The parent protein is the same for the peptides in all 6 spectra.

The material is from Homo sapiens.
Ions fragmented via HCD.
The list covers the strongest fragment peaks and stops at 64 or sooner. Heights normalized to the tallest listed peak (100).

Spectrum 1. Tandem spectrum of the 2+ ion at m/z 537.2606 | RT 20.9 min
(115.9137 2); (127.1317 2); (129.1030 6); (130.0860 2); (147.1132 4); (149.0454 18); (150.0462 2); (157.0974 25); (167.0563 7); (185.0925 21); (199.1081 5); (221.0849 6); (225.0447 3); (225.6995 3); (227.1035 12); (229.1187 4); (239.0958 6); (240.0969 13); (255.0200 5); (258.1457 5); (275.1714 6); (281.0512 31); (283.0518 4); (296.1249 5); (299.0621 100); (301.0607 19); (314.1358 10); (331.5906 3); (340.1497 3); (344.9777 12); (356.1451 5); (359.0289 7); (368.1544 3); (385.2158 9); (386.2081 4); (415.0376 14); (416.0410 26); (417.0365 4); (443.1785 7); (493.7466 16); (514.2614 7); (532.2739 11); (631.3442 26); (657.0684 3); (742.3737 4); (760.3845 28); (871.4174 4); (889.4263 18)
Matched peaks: y1 147.1132, y2 275.1714, y4 532.2739, y5 631.3442, y6 760.3845, y7 889.4263, y8++ 493.7466, b2 185.0925, b3 314.1358, b4 443.1785, y1-H2O 129.1030, y1-NH3 130.0860, y2-NH3 258.1457, y3-NH3 386.2081, y4-H2O 514.2614, y6-H2O 742.3737, y7-H2O 871.4174, b3-H2O 296.1249, a2 157.0974, internal PEE 356.1451
Top candidate: SPEEVEQQK
Match confidence: 99%

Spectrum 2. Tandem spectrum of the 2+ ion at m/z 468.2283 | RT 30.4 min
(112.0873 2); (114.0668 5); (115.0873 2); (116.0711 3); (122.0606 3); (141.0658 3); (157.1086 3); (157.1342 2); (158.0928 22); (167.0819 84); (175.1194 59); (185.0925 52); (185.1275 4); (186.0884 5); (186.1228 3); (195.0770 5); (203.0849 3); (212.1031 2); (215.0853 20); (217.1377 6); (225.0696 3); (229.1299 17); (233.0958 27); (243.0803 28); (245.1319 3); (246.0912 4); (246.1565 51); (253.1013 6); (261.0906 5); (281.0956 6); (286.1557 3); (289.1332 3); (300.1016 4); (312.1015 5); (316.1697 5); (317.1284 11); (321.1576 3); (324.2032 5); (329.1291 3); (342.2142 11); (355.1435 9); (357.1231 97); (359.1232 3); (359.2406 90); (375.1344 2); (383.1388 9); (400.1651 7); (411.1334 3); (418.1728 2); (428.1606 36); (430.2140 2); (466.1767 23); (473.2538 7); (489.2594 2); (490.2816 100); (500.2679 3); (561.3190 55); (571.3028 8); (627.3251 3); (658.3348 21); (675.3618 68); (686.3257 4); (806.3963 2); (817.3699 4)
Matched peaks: y1 175.1194, y2 246.1565, y3 359.2406, y4 490.2816, y5 561.3190, y6 675.3618, y7 806.3963, b2 261.0906, b3 375.1344, y1-H2O 157.1086, y1-NH3 158.0928, y2-NH3 229.1299, y3-NH3 342.2142, y4-NH3 473.2538, y6-NH3 658.3348, b2-H2O 243.0803, b3-H2O 357.1231, b4-H2O 428.1606, a2 233.0958, internal LA-CO 157.1342, internal LA 185.1275, internal NA 186.0884, internal AM 203.0849, internal ML-CO 217.1377, internal ML 245.1319, internal MN 246.0912, internal AML 316.1697, internal MNA 317.1284, internal NAML 430.2140, immonium R-NH3 112.0873
Top candidate: EMNAMLAR
Match confidence: 99%

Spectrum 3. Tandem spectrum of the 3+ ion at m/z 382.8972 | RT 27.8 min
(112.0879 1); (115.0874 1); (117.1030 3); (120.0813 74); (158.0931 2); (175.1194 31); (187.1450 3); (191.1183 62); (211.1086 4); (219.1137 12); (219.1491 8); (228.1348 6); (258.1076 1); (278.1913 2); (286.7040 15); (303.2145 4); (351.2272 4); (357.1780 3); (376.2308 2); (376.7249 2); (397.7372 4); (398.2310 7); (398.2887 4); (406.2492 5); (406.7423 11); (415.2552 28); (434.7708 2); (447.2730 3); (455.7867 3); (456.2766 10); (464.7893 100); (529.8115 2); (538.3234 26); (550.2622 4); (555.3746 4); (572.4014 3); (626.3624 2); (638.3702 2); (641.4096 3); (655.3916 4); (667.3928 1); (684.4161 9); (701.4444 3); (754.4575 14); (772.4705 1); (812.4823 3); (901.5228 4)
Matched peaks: y1 175.1194, y2 303.2145, y4 572.4014, y4++ 286.7040, y5 701.4444, y5++ 351.2272, y6++ 415.2552, y7++ 464.7893, y8++ 538.3234, b2 219.1137, y1-NH3 158.0931, y4-NH3 555.3746, y4-NH3++ 278.1913, y5-NH3 684.4161, y6-NH3 812.4823, y6-H2O++ 406.2492, y6-NH3++ 406.7423, y7-H2O++ 455.7867, y7-NH3++ 456.2766, y8-NH3++ 529.8115, a2 191.1183, internal VQ 228.1348, internal QE 258.1076, internal VQE 357.1780, internal LRK 398.2887, immonium R-NH3 112.0879, immonium F 120.0813
Top candidate: AFVQELRKR
Match confidence: 99%

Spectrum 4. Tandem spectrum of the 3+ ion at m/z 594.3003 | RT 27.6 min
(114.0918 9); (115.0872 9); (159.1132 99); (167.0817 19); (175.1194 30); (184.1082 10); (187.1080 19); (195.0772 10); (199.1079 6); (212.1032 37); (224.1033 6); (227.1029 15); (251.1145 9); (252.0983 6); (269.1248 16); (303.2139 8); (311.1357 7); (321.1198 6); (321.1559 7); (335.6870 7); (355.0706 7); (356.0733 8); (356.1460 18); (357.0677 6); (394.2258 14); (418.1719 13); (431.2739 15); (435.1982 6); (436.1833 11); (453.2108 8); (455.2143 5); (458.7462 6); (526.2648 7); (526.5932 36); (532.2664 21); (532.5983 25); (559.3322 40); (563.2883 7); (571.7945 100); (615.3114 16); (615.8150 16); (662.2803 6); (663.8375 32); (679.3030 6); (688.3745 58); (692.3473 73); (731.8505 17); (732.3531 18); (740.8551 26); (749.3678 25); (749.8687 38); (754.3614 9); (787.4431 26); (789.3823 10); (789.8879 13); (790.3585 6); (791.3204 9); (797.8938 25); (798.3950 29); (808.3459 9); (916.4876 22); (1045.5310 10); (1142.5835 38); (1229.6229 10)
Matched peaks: y1 175.1194, y2 303.2139, y3 431.2739, y4 559.3322, y5 688.3745, y6 787.4431, y6++ 394.2258, y7 916.4876, y7++ 458.7462, y8 1045.5310, y9 1142.5835, y9++ 571.7945, y10 1229.6229, y10++ 615.3114, y11++ 663.8375, y12++ 692.3473, y13++ 749.3678, y14++ 797.8938, y14+++ 532.2664, b2 187.1080, y5-H2O++ 335.6870, y13-NH3++ 740.8551, y14-NH3++ 789.3823, a2 159.1132, internal PN-CO 184.1082, internal PE-CO 199.1079, internal PN 212.1032, internal PE 227.1029, internal PNG 269.1248, internal PEE 356.1460, internal PNGPS 453.2108, internal PEEV 455.2143, y14+++ isotope 532.5983, y10++ isotope 615.8150, y13++ isotope 749.8687, y14-NH3++ isotope 789.8879, y14++ isotope 798.3950
Top candidate: SVPNGPSPEEVEQQKR
Match confidence: 99%

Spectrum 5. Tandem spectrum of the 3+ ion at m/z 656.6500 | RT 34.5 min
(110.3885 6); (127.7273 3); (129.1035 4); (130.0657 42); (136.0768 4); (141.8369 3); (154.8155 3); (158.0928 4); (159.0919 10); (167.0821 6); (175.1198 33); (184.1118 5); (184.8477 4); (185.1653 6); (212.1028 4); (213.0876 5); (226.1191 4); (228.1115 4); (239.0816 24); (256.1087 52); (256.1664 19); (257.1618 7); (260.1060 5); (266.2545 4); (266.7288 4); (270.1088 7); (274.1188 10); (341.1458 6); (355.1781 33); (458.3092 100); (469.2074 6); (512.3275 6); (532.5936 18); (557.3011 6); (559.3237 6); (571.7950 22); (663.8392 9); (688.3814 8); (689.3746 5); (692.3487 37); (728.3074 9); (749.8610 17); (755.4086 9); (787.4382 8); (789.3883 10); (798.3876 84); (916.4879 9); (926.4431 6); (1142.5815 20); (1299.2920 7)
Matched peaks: y1 175.1198, y5 688.3814, y6 787.4382, y7 916.4879, y9 1142.5815, y9++ 571.7950, y11++ 663.8392, y12++ 692.3487, y13++ 749.8610, y14++ 798.3876, y14+++ 532.5936, b2 274.1188, y1-NH3 158.0928, y14-H2O++ 789.3883, b2-H2O 256.1087, b3-H2O 355.1781, internal PN(+0.98) 213.0876, internal QK 257.1618, internal PN(+0.98)G 270.1088, immonium W 159.0919
Top candidate: WSVPN(+0.98)GPSPEEVEQQKR
Match confidence: 90%

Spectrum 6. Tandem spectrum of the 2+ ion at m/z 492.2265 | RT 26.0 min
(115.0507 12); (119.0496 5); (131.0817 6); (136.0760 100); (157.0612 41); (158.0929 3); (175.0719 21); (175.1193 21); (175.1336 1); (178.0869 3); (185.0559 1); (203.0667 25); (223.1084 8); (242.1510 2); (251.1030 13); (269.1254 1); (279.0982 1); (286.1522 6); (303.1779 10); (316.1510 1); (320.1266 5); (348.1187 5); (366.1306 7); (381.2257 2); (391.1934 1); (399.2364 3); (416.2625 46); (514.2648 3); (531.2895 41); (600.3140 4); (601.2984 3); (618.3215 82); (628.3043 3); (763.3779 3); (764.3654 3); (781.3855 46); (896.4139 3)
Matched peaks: y1 175.1193, y2 303.1779, y3 416.2625, y4 531.2895, y5 618.3215, y6 781.3855, y6++ 391.1934, y7 896.4139, b2 203.0667, b3 366.1306, y1-NH3 158.0929, y2-NH3 286.1522, y3-NH3 399.2364, y4-NH3 514.2648, y5-H2O 600.3140, y5-NH3 601.2984, y6-H2O 763.3779, y6-NH3 764.3654, b2-H2O 185.0559, b3-H2O 348.1187, a2 175.0719, internal YS-CO 223.1084, internal LQ 242.1510, internal YS 251.1030, internal DY 279.0982, internal SDL 316.1510, immonium Y 136.0760
Top candidate: SDYSDLQR
Match confidence: 99%

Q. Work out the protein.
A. Vasodilator-stimulated phosphoprotein (VASP, P50552).

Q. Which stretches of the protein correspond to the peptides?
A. WSVPNGPSPEEVEQQKR (127-143), SVPNGPSPEEVEQQKR (128-143), SPEEVEQQK (134-142), EMNAMLAR (266-273), SDYSDLQR (339-346), AFVQELRKR (369-377).

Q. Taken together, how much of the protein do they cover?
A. 11% (42 of 380 residues).